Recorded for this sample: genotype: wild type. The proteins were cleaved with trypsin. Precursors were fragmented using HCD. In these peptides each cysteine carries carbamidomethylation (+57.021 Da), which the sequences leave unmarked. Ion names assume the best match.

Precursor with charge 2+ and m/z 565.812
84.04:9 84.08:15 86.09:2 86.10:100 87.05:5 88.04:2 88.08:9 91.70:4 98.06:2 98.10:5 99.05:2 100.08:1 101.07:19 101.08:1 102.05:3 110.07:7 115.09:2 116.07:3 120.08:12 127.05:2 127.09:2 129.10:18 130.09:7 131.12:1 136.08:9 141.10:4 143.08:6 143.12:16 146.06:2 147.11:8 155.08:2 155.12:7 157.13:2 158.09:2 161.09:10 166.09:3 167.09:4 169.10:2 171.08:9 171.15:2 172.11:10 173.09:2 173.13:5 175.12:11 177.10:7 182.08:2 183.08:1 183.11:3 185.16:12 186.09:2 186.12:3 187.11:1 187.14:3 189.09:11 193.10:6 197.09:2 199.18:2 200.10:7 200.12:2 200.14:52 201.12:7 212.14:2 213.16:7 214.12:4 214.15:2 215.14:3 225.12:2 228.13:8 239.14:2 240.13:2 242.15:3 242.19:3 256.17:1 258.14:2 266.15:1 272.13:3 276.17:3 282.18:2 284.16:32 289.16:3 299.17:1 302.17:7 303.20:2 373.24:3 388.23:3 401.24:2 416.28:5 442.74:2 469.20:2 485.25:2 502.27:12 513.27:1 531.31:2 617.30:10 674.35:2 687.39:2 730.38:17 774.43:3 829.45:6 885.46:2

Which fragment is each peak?
86.10	imm. L/I
87.05	imm. N
88.04	imm. D
158.09	y1-NH3
161.09	a2
171.08	b2-H2O
175.12	y1
189.09	b2
284.16	b3-H2O
289.16	y2
302.17	b3
373.24	a4
388.23	y3
401.24	b4
485.25	y4-NH3
502.27	y4
617.30	y5
730.38	y6
829.45	y7

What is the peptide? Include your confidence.
* TSLVLDNVNR (confidence 99%)